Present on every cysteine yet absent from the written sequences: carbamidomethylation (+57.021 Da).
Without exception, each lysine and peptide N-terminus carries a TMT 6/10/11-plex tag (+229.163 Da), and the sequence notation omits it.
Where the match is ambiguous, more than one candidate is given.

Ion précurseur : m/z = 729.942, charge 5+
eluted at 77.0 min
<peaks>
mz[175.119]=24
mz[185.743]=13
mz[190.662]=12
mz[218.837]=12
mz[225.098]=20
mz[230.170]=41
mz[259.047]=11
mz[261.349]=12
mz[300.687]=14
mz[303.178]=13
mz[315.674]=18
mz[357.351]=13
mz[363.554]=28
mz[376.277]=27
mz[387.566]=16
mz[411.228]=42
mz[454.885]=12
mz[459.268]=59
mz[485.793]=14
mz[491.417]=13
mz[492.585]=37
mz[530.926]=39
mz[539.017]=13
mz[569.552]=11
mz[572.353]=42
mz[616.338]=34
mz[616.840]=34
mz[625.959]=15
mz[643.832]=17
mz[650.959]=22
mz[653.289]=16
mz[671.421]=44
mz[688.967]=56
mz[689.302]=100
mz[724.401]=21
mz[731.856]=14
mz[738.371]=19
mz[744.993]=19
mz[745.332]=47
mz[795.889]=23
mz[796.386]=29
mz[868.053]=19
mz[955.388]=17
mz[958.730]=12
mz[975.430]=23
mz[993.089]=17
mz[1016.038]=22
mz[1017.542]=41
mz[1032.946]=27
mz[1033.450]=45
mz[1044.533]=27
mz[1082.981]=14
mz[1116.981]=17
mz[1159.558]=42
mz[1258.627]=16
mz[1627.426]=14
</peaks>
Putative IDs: {"REDKEDEDDEDDDVSHVDEEDVLGVQR": "99%"}
Mods: only the fixed ones; Calculated monoisotopic mass: 3644.6604 Da; Explained intensity: 62%; Bonds covered: 14 of 26; Protein: Peroxisomal membrane protein PEX14 (Pex14, Q9R0A0); Species: Mus musculus
Fragment assignments: 689.302 -> b13+++ isotope, 459.268 -> y4, 688.967 -> b13+++, 1033.450 -> b13++ isotope, 671.421 -> y6, 572.353 -> y5, 1159.558 -> y10, 411.228 -> b6+++, 230.170 -> tag ion, 530.926 -> b9+++, 492.585 -> b8+++, 616.840 -> b6++ isotope, 616.338 -> b6++, 796.386 -> b9++ isotope, 1044.533 -> y9, 1032.946 -> b13++, 175.119 -> y1, 795.889 -> b9++, 975.430 -> b12++, 225.098 -> int. SH, 738.371 -> b8++, 868.053 -> b18+++, 315.674 -> b3++, 1258.627 -> y11, 485.793 -> b4-NH3++, 303.178 -> y2

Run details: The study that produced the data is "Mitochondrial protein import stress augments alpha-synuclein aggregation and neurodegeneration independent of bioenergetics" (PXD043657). The biological material was derived from Mus musculus. The sample: material: spinal cord, Triton X-100 insoluble fraction; extract: 0.5% Triton X-100 insoluble fraction. The digest was prepared with trypsin. What were the spectra measured on? Orbitrap Fusion Lumos.